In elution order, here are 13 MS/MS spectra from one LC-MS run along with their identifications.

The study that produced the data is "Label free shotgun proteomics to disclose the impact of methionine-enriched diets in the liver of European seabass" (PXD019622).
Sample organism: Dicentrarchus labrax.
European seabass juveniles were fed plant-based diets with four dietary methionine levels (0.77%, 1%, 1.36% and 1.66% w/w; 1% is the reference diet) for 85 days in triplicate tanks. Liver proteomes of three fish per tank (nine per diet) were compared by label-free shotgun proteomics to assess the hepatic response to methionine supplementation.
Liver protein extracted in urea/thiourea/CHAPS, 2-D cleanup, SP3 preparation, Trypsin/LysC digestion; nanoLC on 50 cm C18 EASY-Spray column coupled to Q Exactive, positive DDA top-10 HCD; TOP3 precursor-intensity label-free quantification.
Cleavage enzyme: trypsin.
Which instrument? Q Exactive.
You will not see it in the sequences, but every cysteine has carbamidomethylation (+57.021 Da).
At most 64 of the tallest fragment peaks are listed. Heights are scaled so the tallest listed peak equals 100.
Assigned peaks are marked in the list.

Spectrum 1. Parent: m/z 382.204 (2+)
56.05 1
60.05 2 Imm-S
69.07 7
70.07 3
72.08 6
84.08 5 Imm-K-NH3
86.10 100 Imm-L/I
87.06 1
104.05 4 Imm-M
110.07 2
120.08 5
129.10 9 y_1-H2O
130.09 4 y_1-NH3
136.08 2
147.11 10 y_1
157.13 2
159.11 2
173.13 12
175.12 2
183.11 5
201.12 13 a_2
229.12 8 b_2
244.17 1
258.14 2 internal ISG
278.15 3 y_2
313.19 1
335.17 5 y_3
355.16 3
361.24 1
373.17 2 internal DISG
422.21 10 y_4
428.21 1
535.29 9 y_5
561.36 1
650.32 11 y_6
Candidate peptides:
- IDISGMK: 99%
Intensity explained: 77%
From protein: Large ribosomal subunit protein eL6 (A0A8C4E4Z1)

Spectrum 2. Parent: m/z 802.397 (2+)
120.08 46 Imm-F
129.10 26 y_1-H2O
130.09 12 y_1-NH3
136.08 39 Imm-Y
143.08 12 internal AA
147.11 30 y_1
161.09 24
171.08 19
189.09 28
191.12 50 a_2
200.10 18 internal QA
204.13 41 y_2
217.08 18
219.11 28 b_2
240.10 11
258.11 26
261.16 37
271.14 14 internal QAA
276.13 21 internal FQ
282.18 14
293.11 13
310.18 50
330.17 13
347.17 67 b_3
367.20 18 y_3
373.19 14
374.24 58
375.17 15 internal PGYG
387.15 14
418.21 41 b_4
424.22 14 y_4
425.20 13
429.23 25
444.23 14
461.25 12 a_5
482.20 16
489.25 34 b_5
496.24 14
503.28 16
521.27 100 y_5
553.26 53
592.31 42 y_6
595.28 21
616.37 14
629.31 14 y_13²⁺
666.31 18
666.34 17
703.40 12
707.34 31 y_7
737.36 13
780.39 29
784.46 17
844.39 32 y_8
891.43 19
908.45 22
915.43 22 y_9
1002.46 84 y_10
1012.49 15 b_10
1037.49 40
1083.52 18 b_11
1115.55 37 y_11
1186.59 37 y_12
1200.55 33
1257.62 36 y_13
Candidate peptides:
- AFQAAISAHDAPGYGK: 99%
Intensity explained: 57%
From protein: Nipsnap homolog 3A (NIPSNAP3B, A0A8P4KEW4)
Probably co-isolated: TSSEYEQNLGADYK/2 at m/z 802.86, with 189.09 [b_2], 310.18 [y_2], 425.20 [y_3], 496.24 [y_4], 553.26 [y_5], 780.39 [y_7], 908.45 [y_8], 1037.49 [y_9], 1200.55 [y_10]

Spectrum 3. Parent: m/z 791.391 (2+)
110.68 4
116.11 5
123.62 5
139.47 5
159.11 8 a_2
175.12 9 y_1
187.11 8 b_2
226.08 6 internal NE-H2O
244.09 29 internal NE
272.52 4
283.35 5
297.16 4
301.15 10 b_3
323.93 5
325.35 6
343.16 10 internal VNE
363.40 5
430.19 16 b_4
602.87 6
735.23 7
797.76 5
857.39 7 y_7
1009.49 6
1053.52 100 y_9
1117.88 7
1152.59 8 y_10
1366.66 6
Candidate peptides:
- SVNEVPVYTTTESR: 90%
Intensity explained: 71%
From protein: FinTRIM family, member 82 (ftr82, A0A8P4GAA8)

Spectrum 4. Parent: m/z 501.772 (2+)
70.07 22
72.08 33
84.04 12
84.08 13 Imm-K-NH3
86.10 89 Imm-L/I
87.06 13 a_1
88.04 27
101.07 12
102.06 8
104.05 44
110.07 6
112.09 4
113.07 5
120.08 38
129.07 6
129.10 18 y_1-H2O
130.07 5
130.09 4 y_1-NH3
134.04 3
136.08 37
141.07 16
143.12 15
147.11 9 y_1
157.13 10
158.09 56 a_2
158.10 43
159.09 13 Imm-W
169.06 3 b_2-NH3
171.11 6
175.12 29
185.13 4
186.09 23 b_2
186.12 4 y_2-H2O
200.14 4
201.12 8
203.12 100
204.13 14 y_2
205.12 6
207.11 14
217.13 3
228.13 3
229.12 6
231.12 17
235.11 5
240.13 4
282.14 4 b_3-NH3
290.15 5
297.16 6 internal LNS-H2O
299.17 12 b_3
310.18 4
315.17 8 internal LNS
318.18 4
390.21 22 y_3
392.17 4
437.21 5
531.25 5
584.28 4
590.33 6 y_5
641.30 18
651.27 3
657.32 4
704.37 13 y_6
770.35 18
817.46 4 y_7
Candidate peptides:
- NALNSLWGK: 99%
Intensity explained: 35%
From protein: Eukaryotic translation initiation factor 3 subunit E (EIF3E, A0A8P4JV12)

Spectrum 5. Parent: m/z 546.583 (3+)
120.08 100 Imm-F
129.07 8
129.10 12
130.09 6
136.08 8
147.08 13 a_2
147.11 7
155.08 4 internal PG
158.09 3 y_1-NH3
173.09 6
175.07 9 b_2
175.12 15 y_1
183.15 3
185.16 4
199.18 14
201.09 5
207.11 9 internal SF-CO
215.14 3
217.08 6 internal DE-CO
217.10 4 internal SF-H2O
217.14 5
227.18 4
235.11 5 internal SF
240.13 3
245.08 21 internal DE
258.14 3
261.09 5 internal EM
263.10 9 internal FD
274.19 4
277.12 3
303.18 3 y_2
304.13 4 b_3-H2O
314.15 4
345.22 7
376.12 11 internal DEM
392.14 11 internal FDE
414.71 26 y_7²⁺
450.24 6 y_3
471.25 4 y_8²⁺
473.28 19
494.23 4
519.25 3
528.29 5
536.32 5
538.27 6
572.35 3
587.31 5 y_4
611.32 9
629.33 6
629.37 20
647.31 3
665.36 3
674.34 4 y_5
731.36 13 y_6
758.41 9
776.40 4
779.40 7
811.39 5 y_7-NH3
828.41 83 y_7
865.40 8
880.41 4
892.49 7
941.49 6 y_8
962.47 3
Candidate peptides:
- SSFDEMLPGSHFQR: 99%
Intensity explained: 61%
From protein: 2-oxoglutarate dehydrogenase complex component E1 (ogdha, A0A8C4HLG5)
Probably co-isolated: AELNEFLTR/2 at m/z 546.79, with 201.09 [b_2], 536.32 [y_4], 665.36 [y_5], 779.40 [y_6], 892.49 [y_7]

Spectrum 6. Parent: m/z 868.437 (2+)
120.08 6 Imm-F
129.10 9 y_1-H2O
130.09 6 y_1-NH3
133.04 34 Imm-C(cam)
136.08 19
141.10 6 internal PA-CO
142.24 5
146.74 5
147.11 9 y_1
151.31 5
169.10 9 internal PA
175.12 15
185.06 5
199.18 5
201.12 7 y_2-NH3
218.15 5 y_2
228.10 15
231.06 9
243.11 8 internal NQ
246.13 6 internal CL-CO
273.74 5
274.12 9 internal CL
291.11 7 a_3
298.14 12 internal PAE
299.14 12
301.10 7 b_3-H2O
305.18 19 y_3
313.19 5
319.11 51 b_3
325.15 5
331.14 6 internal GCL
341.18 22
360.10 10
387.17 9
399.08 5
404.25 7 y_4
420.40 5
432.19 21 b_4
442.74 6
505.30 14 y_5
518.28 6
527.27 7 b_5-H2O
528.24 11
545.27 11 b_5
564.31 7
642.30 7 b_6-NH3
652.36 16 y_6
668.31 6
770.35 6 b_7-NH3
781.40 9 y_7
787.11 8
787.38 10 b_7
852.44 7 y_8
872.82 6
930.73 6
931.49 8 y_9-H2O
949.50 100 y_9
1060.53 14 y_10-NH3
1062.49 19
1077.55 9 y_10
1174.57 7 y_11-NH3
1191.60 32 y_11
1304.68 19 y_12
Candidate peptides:
- TGCLLNQPAEFTVSAK: 99%
Intensity explained: 69%

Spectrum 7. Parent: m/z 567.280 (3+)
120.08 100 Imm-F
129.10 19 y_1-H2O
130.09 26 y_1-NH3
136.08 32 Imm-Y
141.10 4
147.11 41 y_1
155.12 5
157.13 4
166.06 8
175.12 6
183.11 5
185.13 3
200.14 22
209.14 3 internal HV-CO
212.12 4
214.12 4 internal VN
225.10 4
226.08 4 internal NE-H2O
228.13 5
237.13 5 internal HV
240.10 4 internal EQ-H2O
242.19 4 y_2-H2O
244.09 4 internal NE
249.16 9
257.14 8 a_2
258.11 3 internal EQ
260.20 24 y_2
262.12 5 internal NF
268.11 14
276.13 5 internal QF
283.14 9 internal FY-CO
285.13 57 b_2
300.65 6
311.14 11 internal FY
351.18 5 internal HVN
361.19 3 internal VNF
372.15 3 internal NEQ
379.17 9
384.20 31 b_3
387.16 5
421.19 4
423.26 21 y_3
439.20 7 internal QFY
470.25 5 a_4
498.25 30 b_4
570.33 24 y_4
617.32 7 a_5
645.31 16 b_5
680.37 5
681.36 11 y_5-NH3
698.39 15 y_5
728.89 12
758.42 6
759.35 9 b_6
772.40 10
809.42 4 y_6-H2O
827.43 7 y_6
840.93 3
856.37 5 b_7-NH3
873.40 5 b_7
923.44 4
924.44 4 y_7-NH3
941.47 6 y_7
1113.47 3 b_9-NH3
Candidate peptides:
- FHVNFNNEQFYIK: 99%
Intensity explained: 79%
From protein: Galectin (lgals2b, A0A8P4G5Y8)

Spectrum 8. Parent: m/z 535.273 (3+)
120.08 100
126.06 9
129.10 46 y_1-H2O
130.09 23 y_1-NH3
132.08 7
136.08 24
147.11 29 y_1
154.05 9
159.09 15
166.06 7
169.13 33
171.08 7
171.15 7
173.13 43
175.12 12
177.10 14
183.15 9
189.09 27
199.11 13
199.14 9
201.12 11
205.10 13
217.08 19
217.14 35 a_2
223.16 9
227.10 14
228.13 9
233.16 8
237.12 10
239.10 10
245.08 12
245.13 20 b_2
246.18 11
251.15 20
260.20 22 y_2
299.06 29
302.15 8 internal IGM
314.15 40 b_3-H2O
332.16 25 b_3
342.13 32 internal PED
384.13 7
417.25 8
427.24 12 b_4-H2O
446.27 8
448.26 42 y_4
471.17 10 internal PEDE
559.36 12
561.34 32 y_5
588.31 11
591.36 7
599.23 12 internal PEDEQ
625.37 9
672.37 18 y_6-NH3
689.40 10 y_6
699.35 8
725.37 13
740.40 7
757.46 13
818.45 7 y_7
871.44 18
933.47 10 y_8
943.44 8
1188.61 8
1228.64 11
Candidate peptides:
- IMSIPEDEQIGMLK: 99%
Intensity explained: 39%
From protein: Myosin-9 (LOC127357124, A0A8C4IEF8)

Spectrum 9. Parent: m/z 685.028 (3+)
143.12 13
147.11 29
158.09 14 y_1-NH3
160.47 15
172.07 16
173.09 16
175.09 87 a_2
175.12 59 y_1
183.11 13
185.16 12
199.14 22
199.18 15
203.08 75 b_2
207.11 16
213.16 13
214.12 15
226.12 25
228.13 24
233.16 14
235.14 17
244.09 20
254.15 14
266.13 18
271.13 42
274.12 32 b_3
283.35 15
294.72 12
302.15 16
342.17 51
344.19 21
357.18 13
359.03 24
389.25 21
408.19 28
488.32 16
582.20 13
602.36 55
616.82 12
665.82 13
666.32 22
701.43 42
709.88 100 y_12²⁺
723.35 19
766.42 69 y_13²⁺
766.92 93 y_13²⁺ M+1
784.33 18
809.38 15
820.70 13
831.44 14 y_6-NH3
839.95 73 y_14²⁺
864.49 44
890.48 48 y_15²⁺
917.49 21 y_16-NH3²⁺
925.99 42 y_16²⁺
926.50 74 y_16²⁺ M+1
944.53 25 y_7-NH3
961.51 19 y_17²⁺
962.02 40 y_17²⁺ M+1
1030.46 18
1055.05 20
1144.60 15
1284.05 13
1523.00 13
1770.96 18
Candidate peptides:
- MAATFIGNNTAIQEIFRR: 90%
Intensity explained: 48%
From protein: Tubulin beta chain (TUB, E6ZF69)

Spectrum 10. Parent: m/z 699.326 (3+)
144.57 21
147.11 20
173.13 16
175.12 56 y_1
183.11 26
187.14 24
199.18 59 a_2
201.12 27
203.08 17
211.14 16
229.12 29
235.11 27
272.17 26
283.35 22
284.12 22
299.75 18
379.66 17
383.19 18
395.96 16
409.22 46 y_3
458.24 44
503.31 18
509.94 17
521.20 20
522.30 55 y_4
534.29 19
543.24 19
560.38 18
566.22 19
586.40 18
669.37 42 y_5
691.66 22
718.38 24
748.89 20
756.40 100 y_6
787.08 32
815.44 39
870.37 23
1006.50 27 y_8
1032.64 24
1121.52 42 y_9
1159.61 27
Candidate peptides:
- LLDSDGTCLDSYSFIFSR: 90%
Intensity explained: 36%
From protein: Plasma retinol-binding protein II (RETB1, E6ZHA0)

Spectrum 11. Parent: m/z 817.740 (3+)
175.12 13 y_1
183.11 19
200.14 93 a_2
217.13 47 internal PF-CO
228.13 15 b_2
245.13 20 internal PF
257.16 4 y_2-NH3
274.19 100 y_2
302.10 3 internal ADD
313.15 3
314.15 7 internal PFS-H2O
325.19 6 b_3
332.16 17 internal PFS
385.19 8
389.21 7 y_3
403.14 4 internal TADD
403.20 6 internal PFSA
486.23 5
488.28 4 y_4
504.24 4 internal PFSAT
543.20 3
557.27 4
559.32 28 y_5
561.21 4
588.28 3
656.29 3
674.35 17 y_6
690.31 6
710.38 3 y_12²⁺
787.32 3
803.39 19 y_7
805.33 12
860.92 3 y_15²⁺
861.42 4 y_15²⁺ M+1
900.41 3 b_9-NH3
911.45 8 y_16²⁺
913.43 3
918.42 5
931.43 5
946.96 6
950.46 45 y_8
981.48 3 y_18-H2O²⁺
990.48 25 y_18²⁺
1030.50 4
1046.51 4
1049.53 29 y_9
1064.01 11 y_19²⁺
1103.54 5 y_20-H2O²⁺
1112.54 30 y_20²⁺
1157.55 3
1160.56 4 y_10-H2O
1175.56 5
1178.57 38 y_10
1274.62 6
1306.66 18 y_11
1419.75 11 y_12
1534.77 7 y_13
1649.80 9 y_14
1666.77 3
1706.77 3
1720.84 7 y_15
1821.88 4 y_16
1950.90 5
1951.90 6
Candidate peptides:
- NLPFSATADDLKEVFEDAVDVR: 99%
Intensity explained: 84%
From protein: Nucleolin (ncl, A0A8P4GGM6)

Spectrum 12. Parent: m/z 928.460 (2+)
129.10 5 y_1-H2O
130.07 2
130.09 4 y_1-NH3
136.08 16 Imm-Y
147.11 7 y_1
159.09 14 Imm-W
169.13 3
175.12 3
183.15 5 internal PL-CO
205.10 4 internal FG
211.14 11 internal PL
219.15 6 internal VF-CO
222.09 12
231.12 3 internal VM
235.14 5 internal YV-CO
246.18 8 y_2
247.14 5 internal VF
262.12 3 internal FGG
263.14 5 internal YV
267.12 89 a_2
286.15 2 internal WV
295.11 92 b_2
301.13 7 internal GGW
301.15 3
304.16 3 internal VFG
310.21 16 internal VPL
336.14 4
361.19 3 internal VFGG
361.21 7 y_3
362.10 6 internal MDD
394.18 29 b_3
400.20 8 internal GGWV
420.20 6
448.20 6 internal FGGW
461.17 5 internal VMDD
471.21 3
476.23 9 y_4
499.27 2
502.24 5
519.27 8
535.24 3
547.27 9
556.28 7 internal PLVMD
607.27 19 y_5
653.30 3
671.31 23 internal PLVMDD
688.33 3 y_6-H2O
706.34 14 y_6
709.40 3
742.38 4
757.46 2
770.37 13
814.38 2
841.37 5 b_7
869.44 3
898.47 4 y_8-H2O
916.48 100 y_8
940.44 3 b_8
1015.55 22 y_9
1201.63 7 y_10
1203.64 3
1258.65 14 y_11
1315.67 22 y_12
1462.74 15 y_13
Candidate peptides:
- MYVFGGWVPLVMDDVK: 99%
Intensity explained: 87%

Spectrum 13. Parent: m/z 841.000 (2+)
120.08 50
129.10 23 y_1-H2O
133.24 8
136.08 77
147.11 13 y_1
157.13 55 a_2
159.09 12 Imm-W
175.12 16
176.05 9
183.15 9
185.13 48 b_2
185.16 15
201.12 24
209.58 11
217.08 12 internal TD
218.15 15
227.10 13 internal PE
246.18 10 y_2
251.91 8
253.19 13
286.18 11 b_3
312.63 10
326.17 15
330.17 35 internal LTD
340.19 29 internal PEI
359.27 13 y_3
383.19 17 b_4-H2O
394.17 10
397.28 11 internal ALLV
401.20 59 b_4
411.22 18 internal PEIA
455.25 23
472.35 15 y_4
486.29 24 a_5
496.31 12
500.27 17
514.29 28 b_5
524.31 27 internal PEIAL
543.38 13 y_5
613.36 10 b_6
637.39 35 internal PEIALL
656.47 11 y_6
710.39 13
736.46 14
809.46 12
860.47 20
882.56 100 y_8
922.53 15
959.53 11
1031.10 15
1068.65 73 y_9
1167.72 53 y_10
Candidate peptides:
- ALTDIVWPEIALLVK: 99%
Intensity explained: 63%
From protein: Bifunctional coenzyme A synthase (COASY, E6ZHF6)